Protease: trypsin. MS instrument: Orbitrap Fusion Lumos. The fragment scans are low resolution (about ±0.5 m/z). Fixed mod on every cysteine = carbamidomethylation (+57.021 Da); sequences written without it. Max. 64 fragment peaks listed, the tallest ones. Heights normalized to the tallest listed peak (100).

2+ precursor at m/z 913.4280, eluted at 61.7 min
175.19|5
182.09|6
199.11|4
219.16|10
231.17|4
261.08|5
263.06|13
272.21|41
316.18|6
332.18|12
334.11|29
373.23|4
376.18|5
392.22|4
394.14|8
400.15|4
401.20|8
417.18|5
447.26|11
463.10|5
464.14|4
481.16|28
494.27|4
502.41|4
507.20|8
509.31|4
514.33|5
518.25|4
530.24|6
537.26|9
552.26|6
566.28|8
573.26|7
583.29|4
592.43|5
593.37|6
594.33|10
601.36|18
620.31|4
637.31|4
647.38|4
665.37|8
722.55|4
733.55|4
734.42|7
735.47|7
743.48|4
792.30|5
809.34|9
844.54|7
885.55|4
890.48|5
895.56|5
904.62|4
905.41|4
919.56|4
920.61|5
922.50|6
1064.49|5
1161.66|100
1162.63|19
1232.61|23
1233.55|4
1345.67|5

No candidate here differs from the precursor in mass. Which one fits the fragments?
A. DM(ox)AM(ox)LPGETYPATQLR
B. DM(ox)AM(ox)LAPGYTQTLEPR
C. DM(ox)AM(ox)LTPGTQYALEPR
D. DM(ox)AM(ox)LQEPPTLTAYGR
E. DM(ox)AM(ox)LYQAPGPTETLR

Which one? B, DM(ox)AM(ox)LAPGYTQTLEPR.

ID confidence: 0.99
Ions assigned: 175.19 (y1), 272.21 (y2), 401.20 (y3), 514.33 (y4), 743.48 (y6), 844.54 (y7), 1064.49 (y9), 1161.66 (y10), 1232.61 (y11), 1345.67 (y12), 263.06 (b2), 334.11 (b3), 481.16 (b4), 594.33 (b5), 665.37 (b6), 316.18 (b3-H2O), 463.10 (b4-H2O), 647.38 (b6-H2O), 566.28 (a5), 637.31 (a6), 734.42 (a7), 904.62 (prec-H2O++), 1162.63 (y10 isotope), 1233.55 (y11 isotope)